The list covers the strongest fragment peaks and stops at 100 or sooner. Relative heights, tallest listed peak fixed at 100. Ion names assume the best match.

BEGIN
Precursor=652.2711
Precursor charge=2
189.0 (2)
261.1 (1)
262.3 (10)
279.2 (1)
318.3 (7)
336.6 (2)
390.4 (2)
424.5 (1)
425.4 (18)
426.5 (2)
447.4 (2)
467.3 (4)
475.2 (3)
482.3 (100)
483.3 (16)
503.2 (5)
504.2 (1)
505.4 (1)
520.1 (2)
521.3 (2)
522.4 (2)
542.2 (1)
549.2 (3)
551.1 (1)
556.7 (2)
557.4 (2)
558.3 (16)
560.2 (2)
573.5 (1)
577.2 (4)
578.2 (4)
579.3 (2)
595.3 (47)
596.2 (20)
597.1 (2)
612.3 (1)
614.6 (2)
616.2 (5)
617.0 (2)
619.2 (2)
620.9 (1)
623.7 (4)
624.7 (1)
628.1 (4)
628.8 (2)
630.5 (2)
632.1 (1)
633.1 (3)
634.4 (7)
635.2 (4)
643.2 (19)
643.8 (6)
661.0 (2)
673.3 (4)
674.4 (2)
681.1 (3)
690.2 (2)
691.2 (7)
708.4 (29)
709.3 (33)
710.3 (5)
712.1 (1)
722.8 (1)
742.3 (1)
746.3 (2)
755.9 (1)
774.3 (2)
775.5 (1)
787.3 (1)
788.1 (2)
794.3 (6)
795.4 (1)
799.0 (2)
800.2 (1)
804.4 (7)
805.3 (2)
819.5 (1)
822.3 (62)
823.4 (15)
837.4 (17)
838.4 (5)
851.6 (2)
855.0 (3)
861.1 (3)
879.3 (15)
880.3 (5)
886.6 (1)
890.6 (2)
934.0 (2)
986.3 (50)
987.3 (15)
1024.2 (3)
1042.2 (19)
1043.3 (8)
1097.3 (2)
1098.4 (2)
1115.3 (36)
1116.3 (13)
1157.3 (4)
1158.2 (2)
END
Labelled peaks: [(262.3, "y2"), (425.4, "y3"), (482.3, "y4"), (595.3, "y5"), (708.4, "y6"), (837.4, "y7"), (986.3, "y8"), (1115.3, "y9"), (558.3, "y9^2+"), (623.7, "y10^2+"), (318.3, "b3"), (467.3, "b4"), (709.3, "b6"), (822.3, "b7"), (879.3, "b8"), (1042.2, "b9"), (1157.3, "b10"), (577.2, "y5-H2O"), (804.4, "b7-H2O"), (643.2, "p-H2O^2+"), (426.5, "y3 13C"), (483.3, "y4 13C"), (710.3, "b6 13C"), (805.3, "b7-H2O 13C"), (823.4, "b7 13C"), (838.4, "y7 13C"), (880.3, "b8 13C"), (987.3, "y8 13C"), (1043.3, "b9 13C"), (1116.3, "y9 13C"), (1158.2, "b10 13C")]
Proposed peptide: GMEC[Methylthio]EILGYDK
ID confidence: 99%
Modified residues: methylthio (MMTS) blocking on C4
Chemical formula: C54H86N12O19S3
Calculated mass: 1302.5294 Da
Precursor mass error: -1.4 ppm
Matched intensity: 77%
Backbone bonds with an ion: 10 of 10
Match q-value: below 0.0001
Organism: Bemisia tabaci
Order not shown by the fragments: none

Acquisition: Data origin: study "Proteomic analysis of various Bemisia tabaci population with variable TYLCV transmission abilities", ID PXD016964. The sample is from Bemisia tabaci. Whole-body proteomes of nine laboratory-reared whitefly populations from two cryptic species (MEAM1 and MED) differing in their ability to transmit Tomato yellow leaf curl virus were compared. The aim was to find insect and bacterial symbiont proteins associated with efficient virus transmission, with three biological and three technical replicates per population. Sample conditions: material: whole adult insects; medium: cotton seedlings. The enzyme used for digestion was trypsin. MS/MS acquired on LTQ Orbitrap Velos. Fragment m/z values are accurate only to about 0.5.